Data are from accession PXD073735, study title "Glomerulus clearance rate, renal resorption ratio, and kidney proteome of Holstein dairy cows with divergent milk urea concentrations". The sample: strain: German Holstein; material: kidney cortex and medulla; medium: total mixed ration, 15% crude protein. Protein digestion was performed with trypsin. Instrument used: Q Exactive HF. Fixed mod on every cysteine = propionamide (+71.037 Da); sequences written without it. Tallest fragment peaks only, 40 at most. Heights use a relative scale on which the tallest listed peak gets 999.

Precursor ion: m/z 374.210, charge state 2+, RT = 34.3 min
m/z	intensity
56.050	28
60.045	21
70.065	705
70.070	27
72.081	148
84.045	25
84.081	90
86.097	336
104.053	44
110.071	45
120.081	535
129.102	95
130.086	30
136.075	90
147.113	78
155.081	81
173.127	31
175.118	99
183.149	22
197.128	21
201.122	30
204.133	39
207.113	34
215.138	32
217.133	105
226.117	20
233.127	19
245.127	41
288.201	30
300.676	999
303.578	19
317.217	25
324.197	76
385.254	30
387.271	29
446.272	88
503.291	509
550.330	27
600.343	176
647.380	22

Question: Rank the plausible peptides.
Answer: FPGASLR
Posterior probability: 95%

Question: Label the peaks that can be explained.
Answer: 60.045 imm. S, 70.065 imm. P, 86.097 imm. L/I, 120.081 imm. F, 155.081 internal PG, 173.127 internal SL-CO, 175.118 y1, 201.122 internal SL, 217.133 a2, 226.117 internal PGA, 245.127 b2, 288.201 y2, 300.676 y6++, 446.272 y4, 503.291 y5, 600.343 y6